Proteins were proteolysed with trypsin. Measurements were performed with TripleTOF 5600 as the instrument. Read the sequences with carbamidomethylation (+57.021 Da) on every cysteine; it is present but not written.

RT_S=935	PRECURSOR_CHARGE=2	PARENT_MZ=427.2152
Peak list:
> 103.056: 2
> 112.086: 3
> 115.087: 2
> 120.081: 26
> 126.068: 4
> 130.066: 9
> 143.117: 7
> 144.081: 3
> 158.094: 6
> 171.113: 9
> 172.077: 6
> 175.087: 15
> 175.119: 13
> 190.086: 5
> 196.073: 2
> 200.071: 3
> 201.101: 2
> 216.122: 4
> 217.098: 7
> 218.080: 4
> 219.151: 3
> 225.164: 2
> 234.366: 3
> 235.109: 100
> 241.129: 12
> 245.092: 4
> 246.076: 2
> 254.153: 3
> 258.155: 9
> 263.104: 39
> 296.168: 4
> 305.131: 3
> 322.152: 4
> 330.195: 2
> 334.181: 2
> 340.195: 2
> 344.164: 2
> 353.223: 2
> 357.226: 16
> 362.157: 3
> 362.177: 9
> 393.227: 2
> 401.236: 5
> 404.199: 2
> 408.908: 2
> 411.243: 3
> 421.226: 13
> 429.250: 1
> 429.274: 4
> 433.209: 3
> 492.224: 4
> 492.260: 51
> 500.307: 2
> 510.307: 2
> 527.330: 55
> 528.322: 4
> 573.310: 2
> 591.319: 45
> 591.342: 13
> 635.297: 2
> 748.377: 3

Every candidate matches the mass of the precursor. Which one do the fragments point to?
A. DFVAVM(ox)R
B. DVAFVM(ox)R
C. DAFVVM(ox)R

DFVAVM(ox)R, option A. Totals of matched b and y ions: 9 for A, 4 for B and 5 for C.

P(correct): 0.99
Labelled peaks: 112.086 (R-NH3 immonium), 120.081 (F immonium), 143.117 (internal VA-CO), 158.094 (y1-NH3), 171.113 (internal VA), 175.119 (y1), 235.109 (a2), 245.092 (b2-H2O), 258.155 (y2-CH4SO), 263.104 (b2), 296.168 (y5++), 305.131 (y2-NH3), 322.152 (y2), 334.181 (a3), 344.164 (b3-H2O), 357.226 (y3-CH4SO), 362.177 (b3), 404.199 (y3-NH3), 421.226 (y3), 433.209 (b4), 492.260 (y4), 527.330 (y5-CH4SO), 591.319 (y5)